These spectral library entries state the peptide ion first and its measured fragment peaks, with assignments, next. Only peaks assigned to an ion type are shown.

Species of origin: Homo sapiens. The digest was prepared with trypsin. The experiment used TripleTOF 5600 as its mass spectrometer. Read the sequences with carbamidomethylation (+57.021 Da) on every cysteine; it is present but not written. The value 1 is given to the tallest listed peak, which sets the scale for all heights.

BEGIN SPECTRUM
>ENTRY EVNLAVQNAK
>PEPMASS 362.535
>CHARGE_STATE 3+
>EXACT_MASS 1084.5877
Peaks
	86.0962;0.11 imm L/I
	147.1151;0.09 y1
	228.1334;0.25 int NL
	280.1625;0.11 y5^2
	315.1653;0.09 a3
	332.1964;0.37 y3
	343.1572;0.32 b3
	438.2334;0.38 b4-H2O
	443.2185;0.50 y4-NH3
	456.2428;0.45 b4
	460.2497;0.46 y4
	509.2702;0.30 b5-H2O
	527.2787;0.30 b5
	559.3156;1.00 y5
	630.3463;0.14 y6
END SPECTRUM
Chance of being right: 99%

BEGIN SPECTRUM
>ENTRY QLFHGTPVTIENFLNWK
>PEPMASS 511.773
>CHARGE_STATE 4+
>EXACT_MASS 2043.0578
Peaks
	84.0443;0.41 imm E-H2O
	86.0958;1.00 imm L/I
	333.1934;0.66 y2
	430.2161;0.41 y3-NH3
	440.7383;0.31 b8^2
	447.2324;0.38 y3
	482.2574;0.72 b9-H2O^2
	491.2647;0.44 b9^2
	560.3124;0.48 y4
	667.3259;0.58 b6-NH3
	684.3489;0.34 b6
	707.3820;0.51 y5
	821.4418;0.73 y6
	862.4713;0.30 b8-H2O
	880.4802;0.34 b8
	933.4395;0.35 y7-NH3
	950.4785;0.42 y7
	963.5158;0.65 b9-H2O
	981.5234;0.39 b9
END SPECTRUM
Chance of being right: 99%

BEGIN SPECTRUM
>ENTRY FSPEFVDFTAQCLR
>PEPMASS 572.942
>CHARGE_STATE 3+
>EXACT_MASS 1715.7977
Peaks
	120.0786;0.41 imm F
	199.1060;0.16 int PE-CO
	207.1110;0.22 a2
	227.1008;0.30 int PE
	235.1101;0.18 b2
	288.2011;0.10 y2
	362.1716;0.10 int FVD
	448.2402;0.32 y3
	576.2814;0.46 y4
	588.2699;0.18 int PEFVD
	608.2600;0.10 b5
	647.3349;1.00 y5
	707.3267;0.09 b6
	733.3567;0.09 y12-NH3^2
	741.8617;0.11 y12^2
	748.3783;0.40 y6
	895.4302;0.12 y7
	969.4468;0.12 b8
	992.4746;0.16 y8-H2O
	1010.4743;0.21 y8
END SPECTRUM
Chance of being right: 99%

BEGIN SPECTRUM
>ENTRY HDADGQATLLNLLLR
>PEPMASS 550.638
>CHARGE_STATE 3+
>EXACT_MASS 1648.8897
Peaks
	86.0954;0.21 imm L/I
	110.0689;0.07 imm H
	175.1171;0.10 y1
	228.1327;0.10 int LN
	253.0938;0.15 b2
	288.2048;0.13 y2
	324.1278;0.06 b3
	341.2191;0.09 int LLN
	389.6610;0.20 b8-H2O^2
	398.6652;0.07 b8^2
	401.2838;0.15 y3
	439.1519;0.08 b4
	446.2071;0.11 b9-H2O^2
	496.1793;0.14 b5
	514.3622;0.12 y4
	607.2198;0.06 b6-NH3
	624.2450;0.44 b6
	628.4199;1.00 y5
	695.2776;0.35 b7
	741.4902;0.58 y6
	778.3205;0.45 b8-H2O
	779.2977;0.07 b8-NH3
	796.3108;0.07 b8
	854.5897;0.47 y7
	909.3967;0.09 b9
	955.6402;0.27 y8
	1026.6826;0.06 y9
END SPECTRUM
Chance of being right: 99%